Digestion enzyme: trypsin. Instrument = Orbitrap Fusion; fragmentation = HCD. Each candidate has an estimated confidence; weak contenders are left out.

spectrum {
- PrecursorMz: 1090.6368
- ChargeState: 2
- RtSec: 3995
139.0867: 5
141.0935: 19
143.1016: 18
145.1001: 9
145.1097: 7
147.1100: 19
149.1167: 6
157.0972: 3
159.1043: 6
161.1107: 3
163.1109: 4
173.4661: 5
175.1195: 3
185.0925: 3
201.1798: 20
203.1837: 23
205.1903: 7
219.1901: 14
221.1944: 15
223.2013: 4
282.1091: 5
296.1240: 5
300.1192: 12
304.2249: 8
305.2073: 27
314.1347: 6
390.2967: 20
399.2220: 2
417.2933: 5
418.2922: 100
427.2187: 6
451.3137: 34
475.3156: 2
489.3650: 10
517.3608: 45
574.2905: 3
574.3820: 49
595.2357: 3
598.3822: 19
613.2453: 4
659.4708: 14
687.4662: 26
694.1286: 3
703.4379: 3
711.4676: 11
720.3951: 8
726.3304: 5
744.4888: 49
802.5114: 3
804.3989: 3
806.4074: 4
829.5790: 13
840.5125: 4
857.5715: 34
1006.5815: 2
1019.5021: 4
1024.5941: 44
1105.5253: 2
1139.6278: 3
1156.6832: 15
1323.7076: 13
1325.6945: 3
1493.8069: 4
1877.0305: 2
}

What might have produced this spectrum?
- [+304.2054]-LVGIGLPSDPSELFK[+304.2054]	very strong

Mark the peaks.
| m/z | ion |
|---|---|
| 157.0972 | internal VG |
| 185.0925 | internal PS |
| 282.1091 | internal PSD-H2O |
| 296.1240 | internal PSE-H2O |
| 300.1192 | internal PSD |
| 314.1347 | internal PSE |
| 390.2967 | a1+ |
| 418.2922 | b1+ |
| 427.2187 | internal PSEL |
| 451.3137 | y1+ |
| 489.3650 | a2+ |
| 517.3608 | b2+ |
| 574.3820 | b3+ |
| 598.3822 | y2+ |
| 613.2453 | internal PSDPSE |
| 659.4708 | a4+ |
| 687.4662 | b4+ |
| 711.4676 | y3+ |
| 744.4888 | b5+ |
| 829.5790 | a6+ |
| 840.5125 | y4+ |
| 857.5715 | b6+ |
| 1006.5815 | y6-H2O+ |
| 1024.5941 | y6+ |
| 1139.6278 | y7+ |
| 1156.6832 | b9+ |
| 1323.7076 | y9+ |
| 1493.8069 | y11+ |

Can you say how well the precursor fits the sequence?
The m/z should be 1090.6430 in theory, so the error is -5.7 ppm.

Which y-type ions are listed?
y1, y2, y3, y4, y6, y7, y9 and y11.

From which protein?
Myomesin 2 (MYOM2, A0A8D1E6J6), residues 812 to 826 (not unique: other genes encoding it, 1).